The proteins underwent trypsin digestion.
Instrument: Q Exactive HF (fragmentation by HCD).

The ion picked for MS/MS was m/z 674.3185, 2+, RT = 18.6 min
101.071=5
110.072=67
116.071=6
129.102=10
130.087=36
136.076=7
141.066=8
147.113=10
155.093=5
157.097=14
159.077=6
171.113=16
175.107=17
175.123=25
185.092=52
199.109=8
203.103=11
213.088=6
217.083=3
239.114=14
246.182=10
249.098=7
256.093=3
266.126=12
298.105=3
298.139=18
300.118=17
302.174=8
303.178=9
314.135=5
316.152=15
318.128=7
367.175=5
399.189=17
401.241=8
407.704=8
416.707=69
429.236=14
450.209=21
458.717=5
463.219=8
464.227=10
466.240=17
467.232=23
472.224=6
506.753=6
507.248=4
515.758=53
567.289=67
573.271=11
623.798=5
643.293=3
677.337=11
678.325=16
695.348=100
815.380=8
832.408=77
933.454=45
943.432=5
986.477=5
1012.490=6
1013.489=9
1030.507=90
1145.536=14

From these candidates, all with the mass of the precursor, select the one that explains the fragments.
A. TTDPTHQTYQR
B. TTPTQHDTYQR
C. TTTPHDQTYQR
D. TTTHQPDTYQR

A fits best.

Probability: 99%
Fragment matches:
695.348 y5+
1030.507 y8+
832.408 y6+
416.707 y6++
567.289 y4+
110.072 imm H
515.758 y8++
185.092 b2-H2O+
933.454 y7+
467.232 y7++
300.118 b3-H2O+
175.107 a2+
466.240 y3+
678.325 y5-NH3+
171.113 internal PT-CO
1145.536 y9+
239.114 internal TH
266.126 internal HQ
677.337 y5-H2O+
573.271 y9++
203.103 b2+
464.227 internal PTHQ
1013.489 y8-NH3+
303.178 y2+
199.109 internal PT
815.380 y6-NH3+
407.704 y6-H2O++
318.128 b3+
136.076 imm Y
213.088 internal DP
506.753 y8-H2O++
1012.490 y8-H2O+
101.071 imm Q
623.798 y10++
367.175 internal THQ
458.717 y7-NH3++
314.135 internal TDP
507.248 y8-NH3++
217.083 internal TD